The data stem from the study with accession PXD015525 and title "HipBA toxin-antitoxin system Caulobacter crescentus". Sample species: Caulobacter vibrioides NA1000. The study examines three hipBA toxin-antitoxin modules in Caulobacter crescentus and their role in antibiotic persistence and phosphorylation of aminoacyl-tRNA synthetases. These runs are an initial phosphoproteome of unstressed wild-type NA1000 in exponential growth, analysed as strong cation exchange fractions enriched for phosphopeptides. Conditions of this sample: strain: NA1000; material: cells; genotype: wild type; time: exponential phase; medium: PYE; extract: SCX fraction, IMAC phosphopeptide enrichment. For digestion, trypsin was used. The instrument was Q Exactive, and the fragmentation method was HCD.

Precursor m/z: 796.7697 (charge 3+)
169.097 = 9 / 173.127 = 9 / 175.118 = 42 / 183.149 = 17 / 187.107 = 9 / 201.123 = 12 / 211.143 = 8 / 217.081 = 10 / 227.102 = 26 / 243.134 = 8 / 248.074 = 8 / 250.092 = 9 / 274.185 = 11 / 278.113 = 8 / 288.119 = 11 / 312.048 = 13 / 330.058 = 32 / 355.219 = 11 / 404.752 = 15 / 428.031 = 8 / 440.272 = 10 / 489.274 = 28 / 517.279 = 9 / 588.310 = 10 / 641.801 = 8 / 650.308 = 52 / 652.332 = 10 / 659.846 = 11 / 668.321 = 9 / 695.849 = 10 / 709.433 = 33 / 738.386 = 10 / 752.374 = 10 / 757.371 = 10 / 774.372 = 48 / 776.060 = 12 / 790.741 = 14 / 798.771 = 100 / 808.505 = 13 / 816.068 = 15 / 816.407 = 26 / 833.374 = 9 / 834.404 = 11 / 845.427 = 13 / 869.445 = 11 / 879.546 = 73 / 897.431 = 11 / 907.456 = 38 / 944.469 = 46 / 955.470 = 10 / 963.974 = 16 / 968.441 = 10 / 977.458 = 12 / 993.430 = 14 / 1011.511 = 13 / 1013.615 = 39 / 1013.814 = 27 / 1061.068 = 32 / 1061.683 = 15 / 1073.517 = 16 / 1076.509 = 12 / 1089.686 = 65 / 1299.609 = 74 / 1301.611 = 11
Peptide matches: {"IRPSAIAVAPIPEEGLGEAINDR": 0.99}
Calculated monoisotopic mass: 2387.2809 Da
Mass error: +2.7 ppm
Backbone bonds with an ion: 11 of 22
Protein match: Threonylcarbamoyl-AMP synthase (CCNA_03501, A0A0H3CDG1)
Species: Caulobacter vibrioides
Neutral mass: 2387.287 Da
Residues the ladder does not order: I1-P3, S4-A7, P10-I11, P12-E13, G15-L16, G17-E18, I20-D22
Fragment annotation: 175.118 (y1 +R); 517.279 (y4 +IND); 588.310 (y5 +A); 774.372 (y7 +GE); 944.469 (y9 +GL); 1073.517 (y10 +E); 1299.609 (y12 +PE); 650.308 (y12^2+); 1011.511 (y20^2+); 709.433 (b7); 355.219 (b7^2+); 808.505 (b8 +V); 404.752 (b8^2+); 879.546 (b9 +A); 440.272 (b9^2+); 1089.686 (b11 +PI); 869.445 (y8-H2O); 641.801 (y12-NH3^2+); 1061.683 (a11); 169.097 (internal AP); 183.149 (internal PI-CO); 211.143 (internal PI); 227.102 (internal PE)